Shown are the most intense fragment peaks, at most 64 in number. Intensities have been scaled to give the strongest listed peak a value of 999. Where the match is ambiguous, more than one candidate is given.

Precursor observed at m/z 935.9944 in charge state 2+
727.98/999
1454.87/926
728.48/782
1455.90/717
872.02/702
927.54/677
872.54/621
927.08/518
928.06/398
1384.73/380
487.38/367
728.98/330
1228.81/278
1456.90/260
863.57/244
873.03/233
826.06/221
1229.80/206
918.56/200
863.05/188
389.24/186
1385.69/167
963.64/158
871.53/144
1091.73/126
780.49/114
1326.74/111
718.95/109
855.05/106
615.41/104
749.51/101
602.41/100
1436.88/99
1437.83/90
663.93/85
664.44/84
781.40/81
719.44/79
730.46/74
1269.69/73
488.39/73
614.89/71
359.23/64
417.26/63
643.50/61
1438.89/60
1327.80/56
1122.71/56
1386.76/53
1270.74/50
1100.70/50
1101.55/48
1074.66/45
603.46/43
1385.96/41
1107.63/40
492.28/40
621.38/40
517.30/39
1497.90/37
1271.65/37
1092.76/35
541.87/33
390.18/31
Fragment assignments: 727.98 = y12++; 1454.87 = y12+; 1455.90 = y12+ isotope; 927.08 = parent-H2O++; 1384.73 = b12+; 487.38 = y4+; 1228.81 = y10+; 826.06 = y14++; 1229.80 = y10+ isotope; 863.05 = b15++; 389.24 = a4+; 1385.69 = b12+ isotope; 963.64 = y8+; 1091.73 = y9+; 780.49 = b7+; 718.95 = y12-H2O++; 615.41 = a6+; 749.51 = y6+; 602.41 = y5+; 1436.88 = y12-H2O+; 1269.69 = b11+; 488.39 = y4+ isotope; 614.89 = y10++; 417.26 = b4+; 643.50 = b6+; 1122.71 = b10+; 1270.74 = b11+ isotope; 1074.66 = y9-NH3+; 603.46 = y5+ isotope; 1497.90 = b13+; 1092.76 = y9+ isotope
First choice: YGPVPEHQTLFDIARK
Certainty: 99%
Formula: C86H131N23O24
Theoretical neutral mass: 1869.9737 Da
Share of listed intensity explained: 53%
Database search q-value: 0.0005
Source protein: Pilus assembly protein FimV (BAE27_00580, A0A1E7YR21)
Precursor neutral mass: 1869.974 Da
Order taken from the database: Y1-G2, P3-V4, P5-E6, T9-L10, A14-R15

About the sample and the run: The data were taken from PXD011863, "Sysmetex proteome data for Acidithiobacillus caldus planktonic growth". The sample was prepared from Acidithiobacillus caldus. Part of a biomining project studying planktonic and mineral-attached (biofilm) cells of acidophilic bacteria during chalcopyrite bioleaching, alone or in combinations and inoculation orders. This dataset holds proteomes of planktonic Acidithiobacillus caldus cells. Proteins were proteolysed with trypsin. Measured on LTQ Orbitrap Elite. Fragment masses are of low resolution, good to about 0.5 m/z.